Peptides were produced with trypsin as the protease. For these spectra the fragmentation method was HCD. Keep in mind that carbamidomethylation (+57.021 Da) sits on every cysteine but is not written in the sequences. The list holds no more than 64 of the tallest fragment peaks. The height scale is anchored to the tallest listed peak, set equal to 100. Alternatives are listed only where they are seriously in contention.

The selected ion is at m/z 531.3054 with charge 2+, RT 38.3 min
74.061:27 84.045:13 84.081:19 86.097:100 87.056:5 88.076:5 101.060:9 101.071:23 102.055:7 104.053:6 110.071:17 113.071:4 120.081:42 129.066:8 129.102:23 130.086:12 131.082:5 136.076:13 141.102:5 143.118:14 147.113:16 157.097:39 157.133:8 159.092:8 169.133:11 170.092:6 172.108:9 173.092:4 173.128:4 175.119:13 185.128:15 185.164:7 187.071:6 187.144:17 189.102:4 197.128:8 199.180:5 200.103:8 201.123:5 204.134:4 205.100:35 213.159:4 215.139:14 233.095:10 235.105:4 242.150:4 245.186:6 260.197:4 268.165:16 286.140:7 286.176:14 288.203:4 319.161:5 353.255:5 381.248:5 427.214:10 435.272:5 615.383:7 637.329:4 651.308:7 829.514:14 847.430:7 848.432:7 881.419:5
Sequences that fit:
  TMTIQQVIK - possible
Precursor neutral mass: 1060.596 Da
Marked peaks:
74.061 a1
84.045 Q-NH3 immonium
84.081 K-NH3 immonium
86.097 L/I immonium
101.071 Q immonium
104.053 M immonium
129.102 y1-H2O
130.086 y1-NH3
147.113 y1
205.100 a2
233.095 b2
260.197 y2
615.383 y5
829.514 y7